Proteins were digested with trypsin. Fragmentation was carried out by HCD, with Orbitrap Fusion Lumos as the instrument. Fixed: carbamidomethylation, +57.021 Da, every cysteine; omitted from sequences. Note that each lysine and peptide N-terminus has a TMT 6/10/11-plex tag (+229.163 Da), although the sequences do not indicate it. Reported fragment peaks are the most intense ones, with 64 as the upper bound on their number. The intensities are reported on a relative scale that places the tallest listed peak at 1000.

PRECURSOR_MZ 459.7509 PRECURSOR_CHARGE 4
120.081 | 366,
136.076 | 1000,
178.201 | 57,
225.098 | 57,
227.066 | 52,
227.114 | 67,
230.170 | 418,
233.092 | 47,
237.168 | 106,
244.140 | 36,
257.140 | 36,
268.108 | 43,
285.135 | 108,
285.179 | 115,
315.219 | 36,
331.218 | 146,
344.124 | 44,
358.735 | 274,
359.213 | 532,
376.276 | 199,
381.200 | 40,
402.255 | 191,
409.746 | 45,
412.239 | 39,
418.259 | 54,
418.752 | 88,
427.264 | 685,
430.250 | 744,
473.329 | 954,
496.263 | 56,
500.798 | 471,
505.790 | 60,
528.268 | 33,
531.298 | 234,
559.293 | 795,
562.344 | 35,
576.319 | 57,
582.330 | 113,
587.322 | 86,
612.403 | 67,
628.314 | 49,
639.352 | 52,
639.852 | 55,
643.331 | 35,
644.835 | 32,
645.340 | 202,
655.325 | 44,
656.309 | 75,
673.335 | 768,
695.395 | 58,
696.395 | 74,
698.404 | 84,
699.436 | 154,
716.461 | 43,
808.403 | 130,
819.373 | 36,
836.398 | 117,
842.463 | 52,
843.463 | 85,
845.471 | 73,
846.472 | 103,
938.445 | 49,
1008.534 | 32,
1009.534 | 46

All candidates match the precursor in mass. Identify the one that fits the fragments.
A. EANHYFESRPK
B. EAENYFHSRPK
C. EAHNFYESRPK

Select B (EAENYFHSRPK).

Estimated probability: 99%
What each peak is:
- y1, 376.276
- y2, 473.329
- y2++, 237.168
- y3++, 315.219
- y4, 716.461
- y4++, 358.735
- y5++, 427.264
- y5+++, 285.179
- y6++, 500.798
- y7++, 582.330
- y8++, 639.352
- b1, 359.213
- b2, 430.250
- b3, 559.293
- b4, 673.335
- b5, 836.398
- y3-NH3, 612.403
- y4-NH3, 699.436
- y5-H2O++, 418.259
- y5-NH3++, 418.752
- b2-H2O, 412.239
- b4-H2O, 655.325
- b4-NH3, 656.309
- b5-NH3, 819.373
- a1, 331.218
- a2, 402.255
- a3, 531.298
- a4, 645.340
- a5, 808.403
- internal HS, 225.098
- internal SR, 244.140
- internal FH-CO, 257.140
- internal FH, 285.135
- internal HSR, 381.200
- internal FHSR, 528.268
- imm F, 120.081
- imm Y, 136.076
- cleaved tag, 230.170
- y8++ iso1, 639.852